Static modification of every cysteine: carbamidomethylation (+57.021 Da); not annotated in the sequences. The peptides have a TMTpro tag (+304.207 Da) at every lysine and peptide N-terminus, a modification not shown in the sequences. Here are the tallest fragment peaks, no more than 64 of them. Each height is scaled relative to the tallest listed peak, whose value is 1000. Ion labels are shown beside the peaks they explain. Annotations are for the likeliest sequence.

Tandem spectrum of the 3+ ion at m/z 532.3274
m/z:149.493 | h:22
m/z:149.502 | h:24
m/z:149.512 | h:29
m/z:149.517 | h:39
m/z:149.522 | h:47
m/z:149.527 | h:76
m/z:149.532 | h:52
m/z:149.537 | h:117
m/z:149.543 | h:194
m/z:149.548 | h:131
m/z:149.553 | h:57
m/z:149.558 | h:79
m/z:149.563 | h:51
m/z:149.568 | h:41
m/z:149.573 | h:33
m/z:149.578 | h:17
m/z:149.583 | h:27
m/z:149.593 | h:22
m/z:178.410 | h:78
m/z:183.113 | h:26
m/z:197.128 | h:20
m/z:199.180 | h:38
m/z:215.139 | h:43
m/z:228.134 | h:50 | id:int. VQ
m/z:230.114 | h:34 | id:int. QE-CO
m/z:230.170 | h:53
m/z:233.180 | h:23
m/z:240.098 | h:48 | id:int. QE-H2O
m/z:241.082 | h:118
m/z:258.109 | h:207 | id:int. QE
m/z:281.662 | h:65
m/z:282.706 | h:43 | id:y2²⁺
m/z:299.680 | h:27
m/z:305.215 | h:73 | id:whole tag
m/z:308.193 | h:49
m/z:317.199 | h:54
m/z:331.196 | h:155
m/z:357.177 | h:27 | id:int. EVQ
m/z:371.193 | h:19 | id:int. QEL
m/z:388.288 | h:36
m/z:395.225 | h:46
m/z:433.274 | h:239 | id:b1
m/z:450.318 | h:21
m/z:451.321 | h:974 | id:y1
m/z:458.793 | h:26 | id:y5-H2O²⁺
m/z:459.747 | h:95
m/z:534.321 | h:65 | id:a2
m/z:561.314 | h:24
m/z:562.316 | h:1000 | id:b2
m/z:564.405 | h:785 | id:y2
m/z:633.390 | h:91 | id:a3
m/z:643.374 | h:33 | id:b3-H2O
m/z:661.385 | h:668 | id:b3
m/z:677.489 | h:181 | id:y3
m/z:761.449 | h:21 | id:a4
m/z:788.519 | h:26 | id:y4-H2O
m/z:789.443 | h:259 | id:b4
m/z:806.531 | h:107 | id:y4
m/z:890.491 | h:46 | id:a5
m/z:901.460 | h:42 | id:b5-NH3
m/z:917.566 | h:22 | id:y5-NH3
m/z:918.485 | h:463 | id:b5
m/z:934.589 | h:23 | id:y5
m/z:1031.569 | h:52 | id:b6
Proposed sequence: QEVQELLK (confidence 99%)
Modified residues: only the fixed ones
Theoretical neutral mass: 1593.9587 Da
Explained intensity: 73%
Bond coverage: 7 of 7
Order taken from the database: none

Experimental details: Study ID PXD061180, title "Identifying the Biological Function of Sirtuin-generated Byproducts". The sample material stems from Homo sapiens. Sample conditions: strain: HCT116; material: cell lysate; extract: soluble fraction after 48-58 °C heat gradient; multiplexed treatments: water control, O-acetyl-ADP-ribose, ADP-ribose, nicotinamide, NAD, AMP (1 mM each). Digestion enzyme: trypsin. Data were collected with HCD fragmentation on Orbitrap Fusion Lumos.